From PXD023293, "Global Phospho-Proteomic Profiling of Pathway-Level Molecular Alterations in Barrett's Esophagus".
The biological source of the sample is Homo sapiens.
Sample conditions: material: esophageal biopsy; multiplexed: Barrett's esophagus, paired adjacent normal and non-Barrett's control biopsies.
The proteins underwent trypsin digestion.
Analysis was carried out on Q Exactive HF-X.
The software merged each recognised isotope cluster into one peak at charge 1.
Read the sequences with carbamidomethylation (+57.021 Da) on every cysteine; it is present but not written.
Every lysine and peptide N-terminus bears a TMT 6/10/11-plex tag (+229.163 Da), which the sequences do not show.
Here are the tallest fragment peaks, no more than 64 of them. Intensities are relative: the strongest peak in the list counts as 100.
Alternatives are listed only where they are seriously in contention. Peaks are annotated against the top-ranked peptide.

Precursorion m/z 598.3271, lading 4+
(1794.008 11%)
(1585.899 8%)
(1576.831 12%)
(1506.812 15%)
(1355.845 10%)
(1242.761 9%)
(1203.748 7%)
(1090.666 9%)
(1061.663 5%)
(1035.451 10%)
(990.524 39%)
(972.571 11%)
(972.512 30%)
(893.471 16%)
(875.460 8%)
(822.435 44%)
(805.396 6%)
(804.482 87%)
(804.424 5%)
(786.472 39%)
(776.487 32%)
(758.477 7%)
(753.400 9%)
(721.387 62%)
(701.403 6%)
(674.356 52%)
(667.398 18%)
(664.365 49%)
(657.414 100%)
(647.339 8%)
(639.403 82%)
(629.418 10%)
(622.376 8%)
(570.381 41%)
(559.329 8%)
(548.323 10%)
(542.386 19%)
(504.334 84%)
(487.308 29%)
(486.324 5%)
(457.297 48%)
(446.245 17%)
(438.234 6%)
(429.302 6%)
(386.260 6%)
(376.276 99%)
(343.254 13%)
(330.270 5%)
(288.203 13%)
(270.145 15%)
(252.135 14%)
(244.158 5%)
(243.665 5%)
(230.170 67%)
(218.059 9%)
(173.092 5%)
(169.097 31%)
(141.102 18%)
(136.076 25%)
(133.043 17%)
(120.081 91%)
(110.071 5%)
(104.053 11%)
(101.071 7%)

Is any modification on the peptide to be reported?
Yes, this peptide has deamidation on N6.

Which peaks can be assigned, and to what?
y1 (376.276), y2 (504.334), y3 (667.398), y6 (1242.761), y7 (1355.845), y9 (1585.899), b2 (446.245), b3 (559.329), b4 (674.356), b5 (805.396), b7 (1035.451), b9(2+) (753.400), b10 (1576.831), y2-H2O (486.324), y2-NH3 (487.308), y2-NH3(2+) (244.158), internal IKA (542.386), internal DIKA (657.414), internal N(deam)DIK (701.403), Q immonium (101.071), M immonium (104.053), F immonium (120.081), Y immonium (136.076), tag ion (230.170)

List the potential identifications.
  SEIDMN(deam)DIKAFYQK (prob. 95%)

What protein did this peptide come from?
Annexin A1 (ANXA1, P04083), residues 304 to 317.

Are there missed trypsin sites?
1 left uncut: after K9.

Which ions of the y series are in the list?
y1, y2, y3, y6, y7 and y9.

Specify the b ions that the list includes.
b2, b3, b4, b5, b7, b9 and b10.